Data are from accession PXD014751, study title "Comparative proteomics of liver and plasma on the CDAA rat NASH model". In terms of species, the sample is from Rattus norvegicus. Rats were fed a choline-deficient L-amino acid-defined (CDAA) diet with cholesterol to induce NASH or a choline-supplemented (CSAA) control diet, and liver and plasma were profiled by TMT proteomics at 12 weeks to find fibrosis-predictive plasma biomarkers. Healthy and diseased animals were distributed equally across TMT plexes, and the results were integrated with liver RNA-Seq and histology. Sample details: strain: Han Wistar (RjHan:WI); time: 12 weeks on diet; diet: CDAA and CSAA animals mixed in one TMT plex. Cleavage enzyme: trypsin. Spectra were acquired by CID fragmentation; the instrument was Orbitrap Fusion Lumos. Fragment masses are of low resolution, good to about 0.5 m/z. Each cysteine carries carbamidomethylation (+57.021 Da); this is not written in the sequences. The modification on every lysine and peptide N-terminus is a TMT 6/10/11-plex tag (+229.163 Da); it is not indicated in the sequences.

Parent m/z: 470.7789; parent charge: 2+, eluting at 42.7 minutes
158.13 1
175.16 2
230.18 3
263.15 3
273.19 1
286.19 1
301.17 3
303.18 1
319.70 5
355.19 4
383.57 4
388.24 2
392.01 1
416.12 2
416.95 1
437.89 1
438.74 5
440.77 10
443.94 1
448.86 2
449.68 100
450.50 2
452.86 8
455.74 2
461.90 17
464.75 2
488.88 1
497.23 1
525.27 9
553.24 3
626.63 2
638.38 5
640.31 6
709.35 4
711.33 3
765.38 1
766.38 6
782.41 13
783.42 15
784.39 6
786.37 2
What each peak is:
| m/z | ion |
|---|---|
| 175.16 | y1 |
| 301.17 | b1 |
| 303.18 | y3 |
| 319.70 | b4^2+ |
| 355.19 | b5^2+ |
| 461.90 | precursor-H2O^2+ |
| 525.27 | b3 |
| 553.24 | y5 |
| 638.38 | b4 |
| 640.31 | y6 |
| 709.35 | b5 |
| 766.38 | b6 |
ID: ASHLAGR
Confidence: very strong
Modifications: only the fixed ones | Molecular formula: C37[13C]4H70N13[15N]O11 | Calculated monoisotopic mass: 939.5453 Da | Mass error: -2.2 ppm | Share of listed intensity explained: 25% | Bond coverage: 6 of 6 | Neutral mass: 939.543 Da | Cleavage: one end was not made by the enzyme